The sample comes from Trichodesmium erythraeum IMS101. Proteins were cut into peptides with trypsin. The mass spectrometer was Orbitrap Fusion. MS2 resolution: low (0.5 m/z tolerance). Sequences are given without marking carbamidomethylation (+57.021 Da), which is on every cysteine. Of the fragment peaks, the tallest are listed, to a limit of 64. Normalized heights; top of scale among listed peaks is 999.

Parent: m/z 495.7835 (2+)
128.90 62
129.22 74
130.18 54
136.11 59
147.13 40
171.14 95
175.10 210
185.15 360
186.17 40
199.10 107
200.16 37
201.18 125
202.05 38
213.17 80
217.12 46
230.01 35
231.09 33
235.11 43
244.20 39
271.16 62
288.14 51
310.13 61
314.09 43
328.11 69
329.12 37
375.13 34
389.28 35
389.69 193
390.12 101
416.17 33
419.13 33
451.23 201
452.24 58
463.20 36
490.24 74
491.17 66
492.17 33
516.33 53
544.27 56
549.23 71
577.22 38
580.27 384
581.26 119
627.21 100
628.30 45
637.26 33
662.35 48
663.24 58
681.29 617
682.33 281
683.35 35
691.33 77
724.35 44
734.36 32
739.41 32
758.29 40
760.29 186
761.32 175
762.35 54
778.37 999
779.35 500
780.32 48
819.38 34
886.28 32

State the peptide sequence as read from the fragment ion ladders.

The neutral mass of the precursor (m/z 495.7835, 2+) is 989.552 Da.

From the C-terminus, the y series, with water plus one proton (19.018) as its origin:
y1 175.10: +156.08 = R
y2 288.14: +113.04 = L/I
y3 451.23: +163.09 = Y
y4 580.27: +129.04 = E
y5 681.29: +101.02 = T
y6 778.37: +97.08 = P
Subtracting the last y ion from MH+: 212.19 = a gap that could be D + P, or L/I + V

b series | from N-terminus | start H+ (1.007):
b2 213.17: +212.16 = a gap that could be D + P, or L/I + V
b3 310.13: +96.96 = P

Partial sequence: [212.16 Da]PTEYLR. Any L could be I.

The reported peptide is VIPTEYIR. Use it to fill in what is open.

212.16: VI, 212.152 by calculation
Whole peptide: calculated 989.555 Da, measured 989.552.

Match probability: 0.99
Identified fragments:
* 778.37 = y(6)+
* 681.29 = y(5)+
* 779.35 = y(6)+ isotope
* 580.27 = y(4)+
* 185.15 = a(2)+
* 682.33 = y(5)+ isotope
* 175.10 = y(1)+
* 451.23 = y(3)+
* 389.69 = y(6)++
* 760.29 = y(6)-H2O+
* 581.26 = y(4)+ isotope
* 213.17 = b(2)+
* 271.16 = y(2)-NH3+
* 310.13 = b(3)+
* 136.11 = imm Y
* 663.24 = y(5)-H2O+
* 452.24 = y(3)+ isotope
* 288.14 = y(2)+